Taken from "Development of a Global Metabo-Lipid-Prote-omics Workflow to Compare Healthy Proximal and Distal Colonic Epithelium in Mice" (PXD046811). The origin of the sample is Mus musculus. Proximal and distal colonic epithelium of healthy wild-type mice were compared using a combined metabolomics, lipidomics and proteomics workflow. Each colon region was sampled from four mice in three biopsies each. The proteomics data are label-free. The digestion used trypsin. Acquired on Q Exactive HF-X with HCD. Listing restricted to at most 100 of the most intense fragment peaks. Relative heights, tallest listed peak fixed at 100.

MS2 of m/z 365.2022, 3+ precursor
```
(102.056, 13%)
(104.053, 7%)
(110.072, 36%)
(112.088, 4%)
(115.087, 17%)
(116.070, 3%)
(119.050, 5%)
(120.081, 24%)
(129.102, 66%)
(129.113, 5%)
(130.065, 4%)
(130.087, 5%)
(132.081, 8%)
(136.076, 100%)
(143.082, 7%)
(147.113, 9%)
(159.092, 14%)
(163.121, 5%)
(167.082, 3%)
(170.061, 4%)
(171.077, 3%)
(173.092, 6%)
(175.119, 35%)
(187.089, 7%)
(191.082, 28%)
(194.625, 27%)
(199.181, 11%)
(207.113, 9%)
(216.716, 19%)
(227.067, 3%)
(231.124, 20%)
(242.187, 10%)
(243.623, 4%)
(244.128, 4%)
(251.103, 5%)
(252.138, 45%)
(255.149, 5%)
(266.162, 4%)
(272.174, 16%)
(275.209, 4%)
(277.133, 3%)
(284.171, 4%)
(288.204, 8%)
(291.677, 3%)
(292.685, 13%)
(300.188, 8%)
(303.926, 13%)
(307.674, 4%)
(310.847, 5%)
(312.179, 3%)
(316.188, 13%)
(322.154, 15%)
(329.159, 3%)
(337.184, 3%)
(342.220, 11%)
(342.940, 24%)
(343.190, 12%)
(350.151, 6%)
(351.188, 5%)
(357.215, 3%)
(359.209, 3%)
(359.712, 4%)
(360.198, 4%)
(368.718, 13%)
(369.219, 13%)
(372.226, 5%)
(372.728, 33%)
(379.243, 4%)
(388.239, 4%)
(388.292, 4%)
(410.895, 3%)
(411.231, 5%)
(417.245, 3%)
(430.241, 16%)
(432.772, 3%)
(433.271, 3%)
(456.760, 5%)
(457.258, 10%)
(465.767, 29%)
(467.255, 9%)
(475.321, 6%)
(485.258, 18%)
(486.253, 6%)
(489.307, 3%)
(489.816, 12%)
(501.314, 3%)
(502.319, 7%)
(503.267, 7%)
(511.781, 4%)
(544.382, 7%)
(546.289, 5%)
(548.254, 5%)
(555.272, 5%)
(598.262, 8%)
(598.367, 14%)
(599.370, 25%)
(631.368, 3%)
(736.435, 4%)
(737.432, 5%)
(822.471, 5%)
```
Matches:
1. YWLKN[Deamidated]GRR [0.99]
Error: +1.7 ppm
Backbone bonds with an ion: 6 of 7
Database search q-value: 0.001
Observed mass: 1092.585 Da
Order not fixed by the main ion series: G6-R7
Fragment annotation: imm R-NH3 (112.09), imm R (129.11), imm Y (136.08), imm W (159.09), y(1) (175.12), y(3)++ (194.63), y(4)-NH3++ (243.62), y(4)++ (252.14), y(5)-NH3++ (307.67), y(7)+++ (310.85), y(5)++ (316.19), a(2) (322.15), internal-N[Deamidated]GR (329.16), b(2) (350.15), internal-LKN[Deamidated] (357.22), y(6)++ (372.73), y(3) (388.24), y(7)-NH3++ (457.26), y(7)++ (465.77), y(4)-H2O (485.26), y(4) (503.27), y(5) (631.37)